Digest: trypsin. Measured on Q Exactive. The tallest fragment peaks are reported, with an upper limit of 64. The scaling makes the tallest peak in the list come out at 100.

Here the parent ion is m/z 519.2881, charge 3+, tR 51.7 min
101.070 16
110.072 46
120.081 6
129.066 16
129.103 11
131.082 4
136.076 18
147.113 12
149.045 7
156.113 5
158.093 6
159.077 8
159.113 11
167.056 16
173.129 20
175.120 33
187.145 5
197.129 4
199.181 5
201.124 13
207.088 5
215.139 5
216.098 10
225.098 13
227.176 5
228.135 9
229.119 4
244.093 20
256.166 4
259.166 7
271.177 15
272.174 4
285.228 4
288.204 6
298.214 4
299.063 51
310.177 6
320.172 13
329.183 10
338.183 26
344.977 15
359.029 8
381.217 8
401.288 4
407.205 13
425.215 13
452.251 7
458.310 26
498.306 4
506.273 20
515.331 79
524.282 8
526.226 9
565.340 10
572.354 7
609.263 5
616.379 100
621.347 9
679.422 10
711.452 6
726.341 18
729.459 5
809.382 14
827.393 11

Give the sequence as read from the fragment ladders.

Taking the precursor at m/z 519.2881 with its charge of 3+, we get a neutral mass of 1554.842 Da.

Start at 19.018 (water plus a proton) and follow the y series from the C-terminus:
y1 175.120: +156.102 = R
y2 288.204: +113.084 = L/I
y3 401.288: +113.084 = L/I
y4 458.310: +57.022 = G
y5 515.331: +57.021 = G
y6 616.379: +101.048 = T
y7 729.459: +113.080 = L/I
Step from the final y ion to the whole peptide (MH+): 826.39 = a gap (residues unknown)

b-ion ladder, read starting at the N-terminus, from a single proton (1.007):
b2 201.124: +200.117 = a mass that would fit L/I + S, or T + V
b3 338.183: +137.059 = H
b4 425.215: +87.032 = S
b5 524.282: +99.067 = V
b7 726.341: +202.059 = a mass that would fit A + M, or D + S
b8 827.393: +101.052 = T

Sequence with mass gaps: <gap 200.117>HSV<gap 202.059>TLTGGLLR. I and L are not distinguished.

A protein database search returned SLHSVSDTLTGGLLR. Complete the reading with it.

Gap 200.117 -> SL (200.116)
Gap 202.059 -> SD (202.059)
The peptide's calculated mass is 1554.837 Da.

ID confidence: very high, 99%
Ion assignments: y(1) (175.120); y(2) (288.204); y(3) (401.288); y(4) (458.310); y(5) (515.331); y(6) (616.379); y(7) (729.459); b(2) (201.124); b(3) (338.183); b(4) (425.215); b(5) (524.282); b(7) (726.341); b(8) (827.393); y(1)-NH3 (158.093); y(2)-NH3 (271.177); y(5)-NH3 (498.306); y(7)-H2O (711.452); b(3)-H2O (320.172); b(4)-H2O (407.205); b(5)-H2O (506.273); b(8)-H2O (809.382); a(2) (173.129); TG-CO internal (131.082); TG internal (159.077); TL-CO internal (187.145); TL-H2O internal (197.129); LL-CO internal (199.181); HS-H2O internal (207.088); TL internal (215.139); TGG internal (216.098); HS internal (225.098); LL internal (227.176); GGL internal (228.135); LTGG internal (329.183); H immonium (110.072)
Likely also present: GADLLLAAYK, 2+, precursor 517.80. Ions: b(2) (129.066); y(1) (147.113); b(3) (244.093); y(2) (310.177); y(3) (381.217); y(4) (452.251); y(5) (565.340)